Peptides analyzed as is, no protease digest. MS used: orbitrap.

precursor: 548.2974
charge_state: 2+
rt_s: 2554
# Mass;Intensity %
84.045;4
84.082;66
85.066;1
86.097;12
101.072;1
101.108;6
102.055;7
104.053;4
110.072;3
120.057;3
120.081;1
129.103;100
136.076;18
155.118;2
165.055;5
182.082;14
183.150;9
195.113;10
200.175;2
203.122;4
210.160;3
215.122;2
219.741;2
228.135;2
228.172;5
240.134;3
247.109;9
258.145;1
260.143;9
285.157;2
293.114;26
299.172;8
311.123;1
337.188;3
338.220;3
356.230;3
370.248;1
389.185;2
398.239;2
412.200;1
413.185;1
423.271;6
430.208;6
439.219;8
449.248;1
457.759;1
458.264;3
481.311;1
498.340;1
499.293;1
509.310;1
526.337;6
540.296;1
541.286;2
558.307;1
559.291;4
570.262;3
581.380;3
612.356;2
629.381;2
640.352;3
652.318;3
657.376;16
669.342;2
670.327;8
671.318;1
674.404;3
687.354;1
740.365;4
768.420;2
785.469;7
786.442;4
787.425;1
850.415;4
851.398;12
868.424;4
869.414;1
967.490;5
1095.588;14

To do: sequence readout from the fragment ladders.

The precursor is at m/z 548.2974, its charge is 2+, and its neutral mass is 1094.580 Da.

y ladder (C-terminus first), start = water + proton (19.018):
y1 182.082: +163.064 = Y
y2 311.123: +129.041 = E
y3 439.219: +128.096 = K
y4 570.262: +131.043 = M
y6 740.365: +170.103 = a gap that could be A + V, or G + L/I
y7 868.424: +128.059 = Q
y8 967.490: +99.066 = V
MH+ minus the last y ion: 128.10 = K

b ladder as read from the N-terminus, with a proton (1.007) as the base:
b2 228.172: +227.165 = a gap that could be K + V
b3 356.230: +128.058 = Q
b5 526.337: +170.107 = a gap that could be A + V, or G + L/I
b6 657.376: +131.039 = M
b7 785.469: +128.093 = K
From the last b ion up to MH+ less water: 292.11 = a gap that could be E + Y

These singly charged ions give only part of the sequence: KVQ(170.107 Da)MKEY.

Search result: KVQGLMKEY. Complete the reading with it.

170.107: GL, 170.106 by calculation
Total: 1094.579 Da calculated, 1094.580 Da from the precursor.

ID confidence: confident, 99%
Assigned peaks: E-H2O immonium 84.045, K-NH3 immonium 84.082, L/I immonium 86.097, Q immonium 101.072, a1 101.108, E immonium 102.055, M immonium 104.053, Y immonium 136.076, y1 182.082, a2 200.175, b2-H2O 210.160, b2 228.172, internal VQG 285.157, y2-H2O 293.114, internal QGL 299.172, y2 311.123, b3-H2O 338.220, b3 356.230, internal MKE 389.185, internal VQGL 398.239, y3 439.219, b8-NH3^2 449.248, b8^2 457.759, a5 498.340, b5-NH3 509.310, b5 526.337, y4 570.262, a6 629.381, b6-NH3 640.352, b6 657.376, y6 740.365, b7 785.469, y7-H2O 850.415, y7-NH3 851.398, y7 868.424, y8 967.490, precursor 1095.588